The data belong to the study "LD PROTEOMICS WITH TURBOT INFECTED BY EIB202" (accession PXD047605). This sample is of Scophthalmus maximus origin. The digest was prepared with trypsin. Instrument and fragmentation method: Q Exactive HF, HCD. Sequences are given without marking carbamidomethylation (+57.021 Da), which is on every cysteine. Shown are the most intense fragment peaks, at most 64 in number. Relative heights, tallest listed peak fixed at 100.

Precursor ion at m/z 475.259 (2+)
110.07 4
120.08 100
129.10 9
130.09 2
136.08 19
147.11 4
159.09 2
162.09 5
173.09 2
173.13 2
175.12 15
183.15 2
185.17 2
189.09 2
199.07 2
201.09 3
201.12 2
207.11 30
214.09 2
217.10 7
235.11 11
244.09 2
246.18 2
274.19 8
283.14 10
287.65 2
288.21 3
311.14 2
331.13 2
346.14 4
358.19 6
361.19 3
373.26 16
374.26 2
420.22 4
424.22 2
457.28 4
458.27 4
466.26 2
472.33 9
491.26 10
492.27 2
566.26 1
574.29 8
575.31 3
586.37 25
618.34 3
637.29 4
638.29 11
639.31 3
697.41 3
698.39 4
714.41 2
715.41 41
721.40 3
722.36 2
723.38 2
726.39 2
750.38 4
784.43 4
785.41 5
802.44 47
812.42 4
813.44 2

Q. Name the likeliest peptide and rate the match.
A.
1. FSENVVVR (prob. 99%)

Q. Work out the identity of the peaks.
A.
Imm-F: 120.08
y1: 175.12
a2: 207.11
b2-H2O: 217.10
b2: 235.11
int. EN: 244.09
y2: 274.19
int. SEN: 331.13
b3-H2O: 346.14
y3: 373.26
y4: 472.33
y5: 586.37
y6-NH3: 698.39
y6: 715.41
y7-H2O: 784.43
y7-NH3: 785.41
y7: 802.44

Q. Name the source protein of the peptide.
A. Putative kinase suppressor of Ras 1-like (SMAX5B_008393, A0A2U9B3D4), residues 1019 to 1026 (not unique: other genes encoding it, 2).

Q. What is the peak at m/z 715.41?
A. The peak at m/z 715.41 is assigned to y6, which represents the last 6 residues (ENVVVR), charge 1+.

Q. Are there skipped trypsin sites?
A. No site was missed.

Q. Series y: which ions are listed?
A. y1, y2, y3, y4, y5, y6 and y7.